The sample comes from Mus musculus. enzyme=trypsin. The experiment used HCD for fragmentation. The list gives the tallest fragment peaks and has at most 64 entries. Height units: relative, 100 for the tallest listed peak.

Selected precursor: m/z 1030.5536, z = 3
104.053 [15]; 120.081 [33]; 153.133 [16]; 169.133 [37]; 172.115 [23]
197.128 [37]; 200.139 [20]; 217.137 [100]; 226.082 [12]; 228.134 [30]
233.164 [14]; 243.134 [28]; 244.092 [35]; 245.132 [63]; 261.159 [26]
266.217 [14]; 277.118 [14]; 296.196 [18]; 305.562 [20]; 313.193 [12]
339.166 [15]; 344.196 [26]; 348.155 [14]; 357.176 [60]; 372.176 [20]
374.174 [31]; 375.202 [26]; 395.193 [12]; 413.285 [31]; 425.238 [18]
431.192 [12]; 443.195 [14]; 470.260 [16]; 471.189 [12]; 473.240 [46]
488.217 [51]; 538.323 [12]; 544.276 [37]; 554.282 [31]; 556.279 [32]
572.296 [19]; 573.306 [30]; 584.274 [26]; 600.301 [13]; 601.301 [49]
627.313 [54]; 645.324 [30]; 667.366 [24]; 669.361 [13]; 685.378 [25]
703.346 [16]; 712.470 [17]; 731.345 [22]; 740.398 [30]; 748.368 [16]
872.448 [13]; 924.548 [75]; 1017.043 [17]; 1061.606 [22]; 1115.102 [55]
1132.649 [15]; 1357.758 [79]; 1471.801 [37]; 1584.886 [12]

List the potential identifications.
MLENIFLPVFEATINPQAHPDLSVFLK[Label:13C(6)], probability 99%

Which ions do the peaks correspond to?
104.053 imm(M), 120.081 imm(F), 153.133 y1, 169.133 internal-PV-28, 197.128 internal-PV, 200.139 internal-NI-28, 217.137 a2, 226.082 internal-EN-18, 228.134 internal-NI, 233.164 internal-IF-28, 243.134 internal-LE, 244.092 internal-EN, 245.132 b2, 261.159 internal-IF, 266.217 y2, 277.118 internal-FE, 339.166 internal-LEN-18, 344.196 internal-PVF, 348.155 internal-FEA, 357.176 internal-LEN, 374.174 b3, 375.202 internal-NIF, 413.285 y3, 470.260 internal-LENI, 471.189 b4-17, 473.240 internal-PVFE, 488.217 b4, 544.276 internal-PVFEA, 573.306 a5, 584.274 b5-17, 601.301 b5, 645.324 internal-PVFEAT, 712.470 y6, 731.345 b6-17, 748.368 b6, 924.548 y8, 1017.043 y18^2+, 1061.606 y9, 1115.102 y20^2+, 1132.649 y10, 1357.758 y12, 1471.801 y13, 1584.886 y14

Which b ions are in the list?
b2, b3, b4, b5 and b6.

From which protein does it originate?
AMP deaminase 1 (Ampd1, Q3V1D3), residues 476 to 502.

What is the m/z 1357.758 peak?
mz=1357.758; ion=y12; description=the last 12 residues (PQAHPDLSVFLK), charge 1+